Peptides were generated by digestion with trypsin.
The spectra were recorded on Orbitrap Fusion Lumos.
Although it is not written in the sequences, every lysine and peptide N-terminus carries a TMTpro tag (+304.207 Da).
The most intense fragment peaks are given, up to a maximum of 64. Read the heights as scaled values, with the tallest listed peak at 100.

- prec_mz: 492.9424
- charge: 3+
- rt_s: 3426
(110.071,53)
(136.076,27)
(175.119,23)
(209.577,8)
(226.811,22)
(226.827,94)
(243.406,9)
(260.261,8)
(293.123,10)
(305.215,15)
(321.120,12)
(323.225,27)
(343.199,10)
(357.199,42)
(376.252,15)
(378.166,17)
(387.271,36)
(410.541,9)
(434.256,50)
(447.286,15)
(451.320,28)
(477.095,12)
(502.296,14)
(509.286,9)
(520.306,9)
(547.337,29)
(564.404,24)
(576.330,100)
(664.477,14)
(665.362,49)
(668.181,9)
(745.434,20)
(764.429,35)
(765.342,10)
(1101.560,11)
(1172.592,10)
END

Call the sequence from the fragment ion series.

Precursor neutral mass is 1475.805 Da (m/z 492.9424, charge state 3+).

y series, C-terminal end first, starting from the mass of water plus a proton (19.018):
y1 175.119: +156.101 = R
y3 387.271: +212.152 = a gap that fits L/I + V (order open)
y4 502.296: +115.025 = possibly D
y5 665.362: +163.066 = Y
y6 764.429: +99.067 = V
y? 1101.560: +337.131 = residues not identified by this step
From the last y ion to the whole peptide (MH+): 375.25 = A with the terminal +304.21

Reading from the N-terminal end, the b series starts at a proton (1.007):
b1 376.252: +375.245 = A with the terminal +304.21
b2 447.286: +71.034 = A
b3 576.330: +129.044 = E

From b 576.330, y 764.429 and the neutral mass: 137.06 = H

From these steps alone: AAEHVY[115.025][212.152]R.

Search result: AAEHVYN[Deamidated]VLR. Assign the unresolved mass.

115.025: N[Deamidated], 115.027 by calculation
212.152: VL, 212.152 by calculation
Its calculated mass is 1475.806 Da, and the precursor gives 1475.805.

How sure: 99%
Ions assigned: imm. H at 110.071, imm. Y at 136.076, y(1) at 175.119, tag ion at 305.215, b(4)(2+) at 357.199, b(1) at 376.252, int. VYN[Deamidated] at 378.166, y(3) at 387.271, b(2) at 447.286, y(4) at 502.296, b(3) at 576.330, y(5) at 665.362, y(6) at 764.429, y(9) at 1101.560, b(8)-NH3 at 1172.592